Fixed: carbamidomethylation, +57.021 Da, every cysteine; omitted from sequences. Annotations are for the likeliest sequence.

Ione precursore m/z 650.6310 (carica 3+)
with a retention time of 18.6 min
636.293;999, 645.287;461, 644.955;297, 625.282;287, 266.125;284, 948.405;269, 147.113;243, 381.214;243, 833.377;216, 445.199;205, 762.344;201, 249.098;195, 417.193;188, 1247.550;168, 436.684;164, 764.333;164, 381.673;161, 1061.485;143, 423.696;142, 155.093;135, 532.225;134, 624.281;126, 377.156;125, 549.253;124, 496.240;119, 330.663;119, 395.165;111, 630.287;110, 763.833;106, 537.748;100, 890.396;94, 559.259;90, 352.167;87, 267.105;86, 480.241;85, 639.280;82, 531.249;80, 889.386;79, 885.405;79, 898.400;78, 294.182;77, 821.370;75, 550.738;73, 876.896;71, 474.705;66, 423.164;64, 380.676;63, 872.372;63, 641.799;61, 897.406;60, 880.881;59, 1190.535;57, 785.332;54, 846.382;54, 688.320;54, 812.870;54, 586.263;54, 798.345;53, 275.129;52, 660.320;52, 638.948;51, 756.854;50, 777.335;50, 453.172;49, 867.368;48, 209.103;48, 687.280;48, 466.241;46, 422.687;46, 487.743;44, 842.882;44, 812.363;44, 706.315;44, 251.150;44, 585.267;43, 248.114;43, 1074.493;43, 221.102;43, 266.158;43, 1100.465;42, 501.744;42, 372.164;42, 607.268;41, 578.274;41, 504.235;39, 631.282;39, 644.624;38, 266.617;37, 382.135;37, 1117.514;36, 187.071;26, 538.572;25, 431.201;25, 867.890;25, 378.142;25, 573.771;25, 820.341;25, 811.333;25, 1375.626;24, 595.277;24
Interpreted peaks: 147.11 [y1]; 294.18 [y2]; 381.21 [y3]; 496.24 [y4]; 625.28 [y5]; 762.34 [y6]; 381.67 [y6++]; 833.38 [y7]; 417.19 [y7++]; 948.41 [y8]; 474.71 [y8++]; 1061.49 [y9]; 531.25 [y9++]; 1190.54 [y10]; 1247.55 [y11]; 624.28 [y11++]; 842.88 [y14++]; 266.13 [b2]; 395.17 [b3]; 532.23 [b4]; 266.62 [b4++]; 352.17 [b5++]; 380.68 [b6++]; 889.39 [b7]; 445.20 [b7++]; 501.74 [b8++]; 1117.51 [b9]; 559.26 [b9++]; 785.33 [b13++]; 607.27 [y5-H2O]; 898.40 [y15-NH3++]; 248.11 [b2-H2O]; 249.10 [b2-NH3]; 377.16 [b3-H2O]; 378.14 [b3-NH3]; 372.16 [b6-NH3++]; 872.37 [b7-NH3]; 436.68 [b7-NH3++]; 1100.47 [b9-NH3]; 550.74 [b9-NH3++]; 586.26 [b10-NH3++]; 820.34 [b14-NH3++]; 504.24 [a4]; 644.62 [prec-H2O+++]; 644.96 [prec-NH3+++]; 187.07 [int(GE)]; 209.10 [int(AH)]; 382.14 [int(HED)]; 453.17 [int(DAHE)]; 645.29 [prec-NH3+++ M+1]
Candidate sequences:
1. HQEHK[+43.0058]GEIDAHEDSFK	95%
Mods: carbamylation on K5
Elemental formula: C82H120N26O30
Monoisotopic mass: 1948.8664 Da
Precursor mass error: +2.5 ppm
Backbone bonds with an ion: 14 of 15

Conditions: Origin (species): Homo sapiens. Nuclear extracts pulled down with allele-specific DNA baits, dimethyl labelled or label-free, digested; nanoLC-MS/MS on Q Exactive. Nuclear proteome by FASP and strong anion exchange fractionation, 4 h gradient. Recorded for this sample: strain: LoVo. For digestion, trypsin was used. The technique used to fragment the peptides was HCD.